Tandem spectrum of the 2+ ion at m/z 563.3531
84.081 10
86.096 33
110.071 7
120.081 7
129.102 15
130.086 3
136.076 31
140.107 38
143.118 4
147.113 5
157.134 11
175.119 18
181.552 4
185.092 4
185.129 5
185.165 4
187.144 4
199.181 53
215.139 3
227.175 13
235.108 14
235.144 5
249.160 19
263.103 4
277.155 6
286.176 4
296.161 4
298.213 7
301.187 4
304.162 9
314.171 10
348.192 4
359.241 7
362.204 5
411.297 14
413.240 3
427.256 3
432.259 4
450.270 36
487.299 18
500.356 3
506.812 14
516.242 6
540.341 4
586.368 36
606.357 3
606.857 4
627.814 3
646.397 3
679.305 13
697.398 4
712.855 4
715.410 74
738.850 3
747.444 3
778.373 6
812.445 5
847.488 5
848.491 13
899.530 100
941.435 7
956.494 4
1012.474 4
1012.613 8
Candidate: IIK[+56.0262]EVQK[+56.0262]R
Confidence: probable, 90%
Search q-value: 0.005
From protein: FACT complex subunit SPT16 (SUPT16H, Q9Y5B9)
Taxon: Homo sapiens
Measured neutral mass: 1124.692 Da
Order not shown by the fragments: none
Identified fragments: 899.53 (y6+) | 715.41 (y5+) | 199.18 (a2+) | 586.37 (y4+) | 450.27 (y6++) | 86.10 (imm L/I) | 487.30 (y3+) | 175.12 (y1+) | 506.81 (y7++) | 411.30 (b3+) | 227.18 (b2+) | 314.17 (int(K[+56.0262]E)) | 1012.61 (y7+) | 359.24 (y2+) | 298.21 (int(IK[+56.0262])) | 697.40 (y5-H2O+) | 286.18 (int(K[+56.0262]E-CO)) | 296.16 (int(K[+56.0262]E-H2O)) | 540.34 (b4+) | 427.26 (int(IK[+56.0262]E)) | 413.24 (int(K[+56.0262]EV))

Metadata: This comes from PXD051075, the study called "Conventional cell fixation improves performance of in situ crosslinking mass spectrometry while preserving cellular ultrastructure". Species listed for the study: Escherichia coli and Homo sapiens. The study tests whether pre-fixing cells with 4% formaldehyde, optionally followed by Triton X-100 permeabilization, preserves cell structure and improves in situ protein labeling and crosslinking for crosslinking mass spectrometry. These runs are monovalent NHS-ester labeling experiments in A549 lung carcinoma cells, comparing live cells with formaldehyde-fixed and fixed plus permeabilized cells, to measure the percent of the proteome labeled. The sample: strain: A549; material: cells; treatment: 4% formaldehyde fixation; dose: 1 mM labeling reagent; time: 30 min labeling; medium: Ham's F-12K with 10% FBS. Protease: trypsin. The peptide ions were fragmented by HCD; the mass spectrometer was Orbitrap Eclipse.